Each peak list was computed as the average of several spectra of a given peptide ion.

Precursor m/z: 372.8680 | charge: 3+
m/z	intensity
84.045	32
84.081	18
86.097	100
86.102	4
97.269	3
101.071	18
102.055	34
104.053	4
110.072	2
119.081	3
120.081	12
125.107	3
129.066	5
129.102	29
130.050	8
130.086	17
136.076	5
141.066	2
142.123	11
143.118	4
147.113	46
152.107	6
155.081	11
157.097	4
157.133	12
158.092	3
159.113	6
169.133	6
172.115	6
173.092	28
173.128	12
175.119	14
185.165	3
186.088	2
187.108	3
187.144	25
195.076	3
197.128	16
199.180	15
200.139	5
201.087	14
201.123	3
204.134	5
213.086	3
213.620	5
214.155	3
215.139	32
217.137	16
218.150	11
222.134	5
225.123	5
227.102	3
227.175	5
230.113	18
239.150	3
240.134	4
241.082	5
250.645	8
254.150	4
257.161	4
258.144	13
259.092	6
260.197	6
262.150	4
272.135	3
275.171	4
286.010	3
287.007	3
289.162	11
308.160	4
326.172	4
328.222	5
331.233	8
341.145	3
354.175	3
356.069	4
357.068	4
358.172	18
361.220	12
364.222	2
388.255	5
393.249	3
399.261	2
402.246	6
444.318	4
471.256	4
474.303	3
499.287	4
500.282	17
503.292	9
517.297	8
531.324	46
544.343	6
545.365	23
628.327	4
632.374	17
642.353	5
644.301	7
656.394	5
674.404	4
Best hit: TQQIEELQK - 99%
Modifications: none
Theoretical neutral mass: 1115.5823 Da
Taxon: Escherichia coli
Order taken from the database: T1-Q2
Peaks accounted for: 147.113 y1, 275.171 y2, 388.255 y3, 517.297 y4, 230.113 b2, 358.172 b3, 471.256 b4, 129.102 y1-H2O, 130.086 y1-NH3, 257.161 y2-H2O, 258.144 y2-NH3, 499.287 y4-H2O, 628.327 y5-H2O, 213.086 b2-NH3, 341.145 b3-NH3, 84.045 immonium E-H2O, 84.081 immonium K-NH3, 86.097 immonium L/I, 101.071 immonium Q, 102.055 immonium E

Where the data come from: The sample comes from Escherichia coli. The peptide ions were fragmented by HCD.